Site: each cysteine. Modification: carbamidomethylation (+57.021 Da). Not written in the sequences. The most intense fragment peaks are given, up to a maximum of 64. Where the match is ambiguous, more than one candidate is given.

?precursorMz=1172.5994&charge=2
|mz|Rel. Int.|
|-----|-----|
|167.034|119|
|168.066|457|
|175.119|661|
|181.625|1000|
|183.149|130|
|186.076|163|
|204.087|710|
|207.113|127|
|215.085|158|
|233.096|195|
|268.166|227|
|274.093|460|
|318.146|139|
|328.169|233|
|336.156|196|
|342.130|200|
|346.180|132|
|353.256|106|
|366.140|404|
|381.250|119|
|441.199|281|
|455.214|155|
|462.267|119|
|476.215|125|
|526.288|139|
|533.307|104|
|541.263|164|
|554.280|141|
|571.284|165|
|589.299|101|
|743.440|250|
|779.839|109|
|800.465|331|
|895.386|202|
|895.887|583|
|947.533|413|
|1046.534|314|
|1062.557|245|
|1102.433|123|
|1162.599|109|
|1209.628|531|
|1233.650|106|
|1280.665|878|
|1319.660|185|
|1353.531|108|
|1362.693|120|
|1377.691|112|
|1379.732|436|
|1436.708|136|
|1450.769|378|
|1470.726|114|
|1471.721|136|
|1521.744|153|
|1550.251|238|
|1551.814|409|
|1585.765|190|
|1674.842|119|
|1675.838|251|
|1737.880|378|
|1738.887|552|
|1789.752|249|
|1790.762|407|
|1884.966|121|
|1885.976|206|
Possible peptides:
1. AYTASLGETAVAFDFGPLATVSR	0.99
Elemental formula: C106H162N26O34
Calculated mass: 2343.1747 Da
Bond coverage: 14 of 22
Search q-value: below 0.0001
Measured neutral mass: 2343.184 Da
Fragment assignments: 175.119 = y1 | 207.113 = a2 | 268.166 = int GPL | 318.146 = b3-H2O | 336.156 = b3 | 462.267 = y4 | 476.215 = b5-H2O | 533.307 = y5 | 589.299 = b6-H2O | 743.440 = y7 | 800.465 = y8 | 947.533 = y9 | 1062.557 = y10 | 1209.628 = y11 | 1280.665 = y12 | 1379.732 = y13 | 1450.769 = y14 | 1551.814 = y15 | 1737.880 = y17 | 1738.887 = y17 iso1

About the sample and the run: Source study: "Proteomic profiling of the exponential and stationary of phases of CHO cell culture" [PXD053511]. This one is from Cricetulus griseus. Sample conditions: strain: CHO-K1GS (non-antibody producing); material: cell pellet; medium: CD FortiCHO with 4 mM L-glutamine; treatment: cycloheximide before harvest; dose: 100 µg/ml for 5 min; time: 96 h (exponential phase). Protease: trypsin. These are HCD spectra acquired on Orbitrap Eclipse.